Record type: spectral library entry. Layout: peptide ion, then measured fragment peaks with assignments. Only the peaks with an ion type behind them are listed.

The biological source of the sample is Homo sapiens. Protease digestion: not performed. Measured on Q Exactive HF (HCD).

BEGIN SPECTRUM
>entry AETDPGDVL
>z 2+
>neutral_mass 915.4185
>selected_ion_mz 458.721
m/z,интенсивность,отнесение
70.0665,169,P immonium
72.0821,925,V immonium
74.0614,80,T immonium
84.0457,44,E-H2O immonium
86.0978,1000,L/I immonium
88.0407,62,D immonium
102.0563,100,E immonium
132.1032,851,y1
155.0830,57,int. PG
173.0938,166,a2
187.1094,52,int. DV-CO
189.0886,30,int. TD-CO
199.0735,19,int. TD-H2O
201.0889,282,b2
213.0892,23,int. DP
213.1620,20,y2-H2O
215.1046,22,int. DV
217.0841,50,int. TD
231.1725,84,y2
270.1109,458,int. DPG
284.1269,21,b3-H2O
302.1373,30,b3
369.1803,91,int. PGDV
385.1386,75,int. DPGD
399.1538,44,b4-H2O
417.1650,82,b4
500.2762,35,y5
571.2430,24,b6
668.2570,34,b7-H2O
686.2677,58,b7
767.3294,16,b8-H2O
785.3370,16,b8
END SPECTRUM
Certainty: near certain

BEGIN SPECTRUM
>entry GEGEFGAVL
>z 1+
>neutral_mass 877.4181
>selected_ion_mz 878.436
m/z,интенсивность,отнесение
72.0820,479,V immonium
86.0978,178,L/I immonium
120.0821,495,F immonium
159.0778,139,a2
187.0730,1000,b2
228.1362,340,int. GAV
231.1725,214,y2
244.0946,578,b3
276.1367,739,int. FGA
298.1067,168,int. EGE-H2O
316.1151,198,int. EGE
334.1425,692,int. GEF
355.1269,310,b4-H2O
373.1375,366,b4
375.2050,343,int. FGAV
391.1637,317,int. GEFG
502.1973,431,b5-H2O
620.2697,181,a7
630.2586,737,b7-H2O
648.2661,491,b7
719.3409,209,a8
729.3235,237,b8-H2O
747.3340,178,b8
END SPECTRUM
Certainty: near certain

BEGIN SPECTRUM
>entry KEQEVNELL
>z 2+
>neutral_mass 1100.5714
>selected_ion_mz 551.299
m/z,интенсивность,отнесение
84.0457,97,E-H2O immonium
84.0821,204,K-NH3 immonium
86.0978,1000,L/I immonium
87.0566,34,N immonium
101.0723,34,Q immonium
101.1089,18,a1
102.0563,176,E immonium
132.1032,243,y1
214.1207,21,int. VN
215.1407,24,int. EL-CO
216.0999,24,int. NE-CO
226.0844,41,int. NE-H2O
240.1363,34,b2-H2O
243.1363,20,int. EL
244.0950,78,int. NE
245.1881,78,y2
258.1102,25,int. EQ
258.1479,14,b2
307.6634,11,b5 2+
343.1649,21,int. EVN
357.1798,33,int. QEV
364.6860,18,b6 2+
368.1961,12,b3-H2O
386.2074,19,b3
420.6957,18,b7-NH3 2+
429.2072,60,b7 2+
497.2403,11,b4-H2O
515.2502,39,b4
586.3262,14,a5
596.3080,28,b5-H2O
614.3204,92,b5
711.3379,41,b6-NH3
728.3626,77,b6
829.4145,20,a7
839.3944,29,b7-H2O
840.3812,45,b7-NH3
857.4066,234,b7
970.4903,31,b8
END SPECTRUM
Certainty: near certain